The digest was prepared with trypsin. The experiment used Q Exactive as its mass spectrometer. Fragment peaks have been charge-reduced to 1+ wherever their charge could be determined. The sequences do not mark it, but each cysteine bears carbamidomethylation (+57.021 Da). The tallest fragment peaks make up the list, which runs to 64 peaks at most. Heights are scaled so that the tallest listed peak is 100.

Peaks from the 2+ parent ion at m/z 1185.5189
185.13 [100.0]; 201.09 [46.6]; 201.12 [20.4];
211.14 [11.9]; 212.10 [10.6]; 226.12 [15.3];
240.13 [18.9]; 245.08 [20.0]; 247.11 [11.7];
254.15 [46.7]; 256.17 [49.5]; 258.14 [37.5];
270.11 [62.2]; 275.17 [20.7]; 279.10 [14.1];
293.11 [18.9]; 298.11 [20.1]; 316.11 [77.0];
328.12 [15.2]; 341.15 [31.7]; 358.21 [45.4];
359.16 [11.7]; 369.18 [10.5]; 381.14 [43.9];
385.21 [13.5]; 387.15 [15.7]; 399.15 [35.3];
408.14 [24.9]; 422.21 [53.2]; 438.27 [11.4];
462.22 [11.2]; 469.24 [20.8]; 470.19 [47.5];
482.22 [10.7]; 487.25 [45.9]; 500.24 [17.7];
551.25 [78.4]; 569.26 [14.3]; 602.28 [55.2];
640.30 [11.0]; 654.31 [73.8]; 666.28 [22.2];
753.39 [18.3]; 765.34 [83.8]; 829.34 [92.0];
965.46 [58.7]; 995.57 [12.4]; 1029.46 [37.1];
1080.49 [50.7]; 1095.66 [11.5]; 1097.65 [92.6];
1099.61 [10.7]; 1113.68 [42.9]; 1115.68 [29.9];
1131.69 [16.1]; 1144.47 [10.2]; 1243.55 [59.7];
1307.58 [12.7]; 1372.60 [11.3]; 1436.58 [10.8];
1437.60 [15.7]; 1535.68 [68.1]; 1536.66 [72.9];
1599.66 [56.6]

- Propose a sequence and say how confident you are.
  ALAEDATVYEYDSIYDEM[+15.9949]QK
Estimated confidence: 0.99
Lower-ranked matches: none

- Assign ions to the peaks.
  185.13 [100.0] b2; 201.09 [46.6] unassigned; 201.12 [20.4] unassigned;
211.14 [11.9] unassigned; 212.10 [10.6] unassigned; 226.12 [15.3] unassigned;
240.13 [18.9] unassigned; 245.08 [20.0] unassigned; 247.11 [11.7] unassigned;
254.15 [46.7] unassigned; 256.17 [49.5] b3; 258.14 [37.5] y2-NH3;
270.11 [62.2] unassigned; 275.17 [20.7] y2; 279.10 [14.1] unassigned;
293.11 [18.9] unassigned; 298.11 [20.1] internal AED-H2O; 316.11 [77.0] internal AED;
328.12 [15.2] unassigned; 341.15 [31.7] unassigned; 358.21 [45.4] y3-CH4SO;
359.16 [11.7] unassigned; 369.18 [10.5] unassigned; 381.14 [43.9] unassigned;
385.21 [13.5] b4; 387.15 [15.7] internal AEDA; 399.15 [35.3] unassigned;
408.14 [24.9] internal EYD; 422.21 [53.2] y3; 438.27 [11.4] unassigned;
462.22 [11.2] unassigned; 469.24 [20.8] unassigned; 470.19 [47.5] unassigned;
482.22 [10.7] b5-H2O; 487.25 [45.9] y4-CH4SO; 500.24 [17.7] b5;
551.25 [78.4] y4; 569.26 [14.3] unassigned; 602.28 [55.2] y5-CH4SO;
640.30 [11.0] unassigned; 654.31 [73.8] b7-H2O; 666.28 [22.2] y5;
753.39 [18.3] b8-H2O; 765.34 [83.8] y6-CH4SO; 829.34 [92.0] y6;
965.46 [58.7] y8-CH4SO; 995.57 [12.4] unassigned; 1029.46 [37.1] y8;
1080.49 [50.7] y9-CH4SO; 1095.66 [11.5] unassigned; 1097.65 [92.6] unassigned;
1099.61 [10.7] unassigned; 1113.68 [42.9] unassigned; 1115.68 [29.9] unassigned;
1131.69 [16.1] unassigned; 1144.47 [10.2] y9; 1243.55 [59.7] y10-CH4SO;
1307.58 [12.7] unassigned; 1372.60 [11.3] y11-CH4SO; 1436.58 [10.8] y11;
1437.60 [15.7] unassigned; 1535.68 [68.1] unassigned; 1536.66 [72.9] unassigned;
1599.66 [56.6] y12

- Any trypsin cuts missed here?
  No missed cleavages.

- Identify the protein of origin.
  Nuclear speckle splicing regulatory protein 1 (NSRP1, Q9H0G5), residues 65 to 84.